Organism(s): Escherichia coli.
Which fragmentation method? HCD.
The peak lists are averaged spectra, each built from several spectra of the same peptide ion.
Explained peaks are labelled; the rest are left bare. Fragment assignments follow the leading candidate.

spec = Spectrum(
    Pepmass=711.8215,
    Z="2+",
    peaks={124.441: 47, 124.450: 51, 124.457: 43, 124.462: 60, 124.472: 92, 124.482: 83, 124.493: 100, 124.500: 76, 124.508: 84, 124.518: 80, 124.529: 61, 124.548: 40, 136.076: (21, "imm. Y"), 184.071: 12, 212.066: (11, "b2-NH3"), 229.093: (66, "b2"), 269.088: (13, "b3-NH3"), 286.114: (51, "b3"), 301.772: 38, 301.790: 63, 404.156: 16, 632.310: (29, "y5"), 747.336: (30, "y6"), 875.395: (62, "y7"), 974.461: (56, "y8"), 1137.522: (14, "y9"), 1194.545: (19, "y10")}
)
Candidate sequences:
- NNGYVQDTNNQR - 0.99
PTMs: none
Molecular formula: C56H87N21O23
Monoisotopic mass: 1421.6284 Da
Matched intensity: 28%
Species: Escherichia coli
Order not shown by the fragments: T8-R12